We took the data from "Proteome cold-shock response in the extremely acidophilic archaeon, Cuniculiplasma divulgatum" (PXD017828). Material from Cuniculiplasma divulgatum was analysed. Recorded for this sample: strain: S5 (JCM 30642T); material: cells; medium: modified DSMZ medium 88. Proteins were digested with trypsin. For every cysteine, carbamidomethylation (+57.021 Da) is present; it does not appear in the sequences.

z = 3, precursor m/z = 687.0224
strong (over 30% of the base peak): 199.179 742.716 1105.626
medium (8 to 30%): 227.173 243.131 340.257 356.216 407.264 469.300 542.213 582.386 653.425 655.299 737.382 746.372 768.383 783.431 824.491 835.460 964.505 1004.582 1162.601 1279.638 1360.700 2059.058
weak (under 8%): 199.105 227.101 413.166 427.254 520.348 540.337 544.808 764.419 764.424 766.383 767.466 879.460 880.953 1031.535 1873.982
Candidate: NALADILAEDIKNTEEATK - 0.60
Neutral mass: 2058.045 Da
Fragment ions:
ion	m/z
y16²⁺	880.953
y17	1873.982
y18-NH3²⁺	964.505
b8-H2O	764.424
precursor	2059.058